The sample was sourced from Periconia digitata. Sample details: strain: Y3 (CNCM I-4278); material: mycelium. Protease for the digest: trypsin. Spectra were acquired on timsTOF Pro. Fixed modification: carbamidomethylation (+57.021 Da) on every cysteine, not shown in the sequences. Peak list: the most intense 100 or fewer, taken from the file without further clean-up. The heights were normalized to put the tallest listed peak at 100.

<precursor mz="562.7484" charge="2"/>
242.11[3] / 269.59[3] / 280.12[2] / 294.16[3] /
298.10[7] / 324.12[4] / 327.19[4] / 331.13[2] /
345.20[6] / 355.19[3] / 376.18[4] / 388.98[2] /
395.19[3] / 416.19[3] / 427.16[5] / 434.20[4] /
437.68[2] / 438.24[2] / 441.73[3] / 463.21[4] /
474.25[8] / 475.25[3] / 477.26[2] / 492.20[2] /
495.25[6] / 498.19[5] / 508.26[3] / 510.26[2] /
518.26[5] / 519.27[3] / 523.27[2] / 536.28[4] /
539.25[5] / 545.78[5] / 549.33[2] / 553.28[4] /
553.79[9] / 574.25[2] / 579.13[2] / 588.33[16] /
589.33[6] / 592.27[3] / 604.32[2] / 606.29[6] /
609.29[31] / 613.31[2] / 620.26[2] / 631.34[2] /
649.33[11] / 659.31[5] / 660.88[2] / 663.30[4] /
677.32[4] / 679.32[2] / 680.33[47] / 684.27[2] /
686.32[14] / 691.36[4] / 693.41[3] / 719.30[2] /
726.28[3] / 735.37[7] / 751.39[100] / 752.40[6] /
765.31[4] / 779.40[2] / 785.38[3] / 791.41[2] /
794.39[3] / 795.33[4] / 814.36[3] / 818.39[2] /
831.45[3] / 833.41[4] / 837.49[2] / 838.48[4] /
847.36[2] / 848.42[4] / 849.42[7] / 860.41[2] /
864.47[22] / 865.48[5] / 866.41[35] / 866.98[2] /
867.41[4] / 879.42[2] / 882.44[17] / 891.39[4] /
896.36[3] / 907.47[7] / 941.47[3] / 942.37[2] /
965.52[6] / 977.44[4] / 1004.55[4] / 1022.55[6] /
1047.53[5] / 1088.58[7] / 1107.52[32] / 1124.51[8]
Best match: EEWANNSFK
Assignment confidence: 0.99
Calculated monoisotopic mass: 1123.4934 Da; Protein match: argininosuccinate lyase (PDIGIT_LOCUS1468, A0A9W4U2X5); Position in protein: 76-84; Neutral mass: 1123.482 Da; Residues the ladder does not order: N6-K9
Peak identities:
b3-18	427.16
y4	495.25
b4-18	498.19
y5-17	592.27
y5	609.29
y6-17	663.30
y6	680.33
b6-18	726.28
y7	866.41
y7 M+1	867.41
y8-18	977.44
Likely co-fragmented peptide: TGTIYLEAQK/2 at m/z 562.30, with y4 475.25, y5 588.33, y6 751.39, b8 849.42, y7 864.47, y8 965.52